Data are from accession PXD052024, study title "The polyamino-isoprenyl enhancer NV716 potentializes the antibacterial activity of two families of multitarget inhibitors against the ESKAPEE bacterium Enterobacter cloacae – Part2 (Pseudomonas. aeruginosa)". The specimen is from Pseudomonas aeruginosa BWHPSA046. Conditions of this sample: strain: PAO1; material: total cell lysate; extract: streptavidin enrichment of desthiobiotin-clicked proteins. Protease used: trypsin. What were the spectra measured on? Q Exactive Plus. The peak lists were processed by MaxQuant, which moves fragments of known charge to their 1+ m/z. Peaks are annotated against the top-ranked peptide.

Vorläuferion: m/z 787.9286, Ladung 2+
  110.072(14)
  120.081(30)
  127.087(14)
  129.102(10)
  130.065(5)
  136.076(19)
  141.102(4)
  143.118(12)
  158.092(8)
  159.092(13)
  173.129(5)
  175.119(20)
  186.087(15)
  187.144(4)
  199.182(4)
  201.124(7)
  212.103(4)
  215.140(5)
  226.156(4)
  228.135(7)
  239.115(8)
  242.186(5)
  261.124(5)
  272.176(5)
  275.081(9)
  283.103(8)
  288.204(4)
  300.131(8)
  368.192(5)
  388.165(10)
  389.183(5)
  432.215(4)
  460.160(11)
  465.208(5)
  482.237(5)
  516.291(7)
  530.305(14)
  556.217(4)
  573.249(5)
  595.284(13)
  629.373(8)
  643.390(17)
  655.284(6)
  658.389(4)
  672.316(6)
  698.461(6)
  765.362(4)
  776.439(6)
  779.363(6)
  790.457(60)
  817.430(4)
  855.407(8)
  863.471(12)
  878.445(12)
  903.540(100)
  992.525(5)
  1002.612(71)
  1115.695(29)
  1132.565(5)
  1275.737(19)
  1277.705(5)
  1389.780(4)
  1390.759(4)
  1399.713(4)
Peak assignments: 175.119 (y1) | 288.204 (y2) | 530.305 (y4) | 643.390 (y5) | 790.457 (y6) | 903.540 (y7) | 1002.612 (y8) | 1115.695 (y9) | 1275.737 (y10) | 1389.780 (y11) | 186.087 (b2) | 300.131 (b3) | 460.160 (b4) | 573.249 (b5) | 672.316 (b6) | 283.103 (b3-NH3) | 556.217 (b5-NH3) | 655.284 (b6-NH3) | 158.092 (a2) | 228.135 (internal IN) | 275.081 (internal NC[Carbamidomethyl]) | 388.165 (internal NC[Carbamidomethyl]L) | 120.081 (immonium F)
Best hit: NANC[Carbamidomethyl]LVIFINQIR [almost certain]
Elemental formula: C69H115N21O19S | Error: +1.8 ppm | Cleavages seen: 10 of 12 | Protein's organism: Pseudomonas aeruginosa | Neutral mass: 1573.843 Da